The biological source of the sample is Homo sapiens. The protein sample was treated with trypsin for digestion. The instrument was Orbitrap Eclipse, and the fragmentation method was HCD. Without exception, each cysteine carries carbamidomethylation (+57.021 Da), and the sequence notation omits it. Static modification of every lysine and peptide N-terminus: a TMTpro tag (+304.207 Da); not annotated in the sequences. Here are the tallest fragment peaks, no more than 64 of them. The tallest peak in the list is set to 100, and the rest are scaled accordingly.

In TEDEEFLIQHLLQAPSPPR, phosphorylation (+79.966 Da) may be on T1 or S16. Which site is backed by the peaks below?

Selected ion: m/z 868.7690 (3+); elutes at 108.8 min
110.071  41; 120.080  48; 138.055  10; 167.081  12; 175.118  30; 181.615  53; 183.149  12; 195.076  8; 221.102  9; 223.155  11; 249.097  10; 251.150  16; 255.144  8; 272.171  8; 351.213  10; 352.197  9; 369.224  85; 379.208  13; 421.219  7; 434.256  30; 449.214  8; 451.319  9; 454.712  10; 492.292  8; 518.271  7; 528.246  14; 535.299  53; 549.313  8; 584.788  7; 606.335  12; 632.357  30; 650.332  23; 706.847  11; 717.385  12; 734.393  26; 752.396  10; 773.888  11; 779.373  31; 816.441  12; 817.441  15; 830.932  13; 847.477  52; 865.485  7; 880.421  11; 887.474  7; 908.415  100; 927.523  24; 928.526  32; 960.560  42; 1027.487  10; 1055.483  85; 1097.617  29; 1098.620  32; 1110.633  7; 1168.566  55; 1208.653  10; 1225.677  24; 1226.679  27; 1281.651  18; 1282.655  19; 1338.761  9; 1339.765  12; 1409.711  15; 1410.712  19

Result: site S16, TEDEEFLIQHLLQAPS[Phospho]PPR. A fit to b(5) at 908.415, b(6) at 1055.483 and b(7) at 1168.566 is obtained with S16 and not with T1.

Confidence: confident
Matched peaks: 908.42 b(5), 1055.48 b(6), 369.22 y(3), 1168.57 b(7), 535.30 b(2), 847.48 y(8)-98, 120.08 imm(F), 960.56 y(9)-98, 110.07 imm(H), 1098.62 y(10)-98 isotope, 779.37 b(4), 175.12 y(1), 1097.62 y(10)-98, 1226.68 y(11)-98 isotope, 734.39 y(7)-98, 1225.68 y(11)-98, 650.33 b(3), 1282.66 b(8) isotope, 1410.71 b(9) isotope, 1281.65 b(8), 251.15 int HL, 1409.71 b(9), 379.21 int IQH, 1339.77 y(12)-98 isotope, 606.34 y(6)-98, 223.16 int HL-28, 773.89 b(10)(2+), 880.42 a(5), 1027.49 a(6), 351.21 y(3)-18, 352.20 y(3)-17, 1338.76 y(12)-98, 272.17 y(2), 255.14 y(2)-17, 549.31 y(10)-98(2+), 492.29 int LIQH